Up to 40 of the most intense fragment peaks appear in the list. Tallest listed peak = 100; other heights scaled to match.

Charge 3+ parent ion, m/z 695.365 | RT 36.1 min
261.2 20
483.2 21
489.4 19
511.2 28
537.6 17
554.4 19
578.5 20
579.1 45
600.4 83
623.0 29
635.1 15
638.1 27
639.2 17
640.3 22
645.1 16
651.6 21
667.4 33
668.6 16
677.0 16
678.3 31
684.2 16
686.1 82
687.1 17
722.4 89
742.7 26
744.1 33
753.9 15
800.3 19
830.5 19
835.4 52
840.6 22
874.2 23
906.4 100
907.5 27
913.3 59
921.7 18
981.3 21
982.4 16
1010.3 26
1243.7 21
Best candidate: IQGLVESIGLDEETPIENK
Reliability: good, 90%
Could also be: nothing close
Formula: C90H150N22O34
Monoisotopic mass: 2083.0685 Da
Bonds covered: 7 of 18
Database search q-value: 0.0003
Species: Acetobacterium wieringae
Observed mass: 2083.073 Da
Order not shown by the fragments: I1-V5, S7-I8, G9-L10, D11-E12, E13-T14, P15-E17, N18-K19
Matched peaks: 261.2 y2; 600.4 y5; 830.5 y7; 537.6 y9++; 623.0 y11++; 511.2 b5; 640.3 b6; 840.6 b8; 742.7 b14++; 554.4 b11-H2O++

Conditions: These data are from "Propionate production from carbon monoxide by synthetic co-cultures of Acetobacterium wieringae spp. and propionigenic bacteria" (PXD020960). Organisms in this study: Acetobacterium wieringae and Anaerotignum neopropionicum DSM 3847. Experimental condition: strain: Acetobacterium wieringae strain JM + Anaerotignum neopropionicum DSM 3847; material: cell pellet; treatment: carbon monoxide with 20 mM acetate; medium: basal medium with 1 mM formate, 0.1 g/L yeast extract, 20 mM acetate, CO/N2/CO2 (50:30:20) headspace; time: day 4; extract: SDS lysate, in-gel trypsin digest; fraction: gel slice 1. Peptides were produced with trypsin as the protease. Which instrument and fragmentation? LTQ Orbitrap and CID. The fragment scans are low resolution (about ±0.5 m/z).